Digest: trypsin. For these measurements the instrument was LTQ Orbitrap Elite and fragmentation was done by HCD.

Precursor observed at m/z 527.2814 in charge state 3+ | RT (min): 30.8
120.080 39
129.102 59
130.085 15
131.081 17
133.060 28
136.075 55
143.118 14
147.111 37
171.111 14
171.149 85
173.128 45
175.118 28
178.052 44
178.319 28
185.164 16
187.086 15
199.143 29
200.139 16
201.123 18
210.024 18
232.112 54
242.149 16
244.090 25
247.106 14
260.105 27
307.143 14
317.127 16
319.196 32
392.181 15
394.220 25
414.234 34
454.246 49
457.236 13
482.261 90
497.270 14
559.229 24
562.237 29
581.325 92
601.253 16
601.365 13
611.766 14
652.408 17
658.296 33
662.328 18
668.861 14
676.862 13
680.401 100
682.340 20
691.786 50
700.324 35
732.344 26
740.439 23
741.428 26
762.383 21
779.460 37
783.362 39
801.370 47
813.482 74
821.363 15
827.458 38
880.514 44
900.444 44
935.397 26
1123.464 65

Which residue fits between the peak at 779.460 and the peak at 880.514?
The separation is 101.054, consistent with threonine (T) at residue mass 101.048.

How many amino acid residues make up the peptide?
Residue count: 14.

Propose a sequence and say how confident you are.
DQDNKVTVVVYTAK (0.99)

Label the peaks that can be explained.
y6 680.401, y5 581.325, y4 482.261, y1-H2O 129.102, Y immonium 136.075, b7 801.370, y8 880.514, b8 900.444, b7-H2O 783.362, y7 779.460, y1 147.111, b6 700.324, y3 319.196, b2 244.090, y2-NH3 201.123, b5 601.253, y2-H2O 200.139, b7-H2O²⁺ 392.181, y1-NH3 130.085, int DNKV 457.236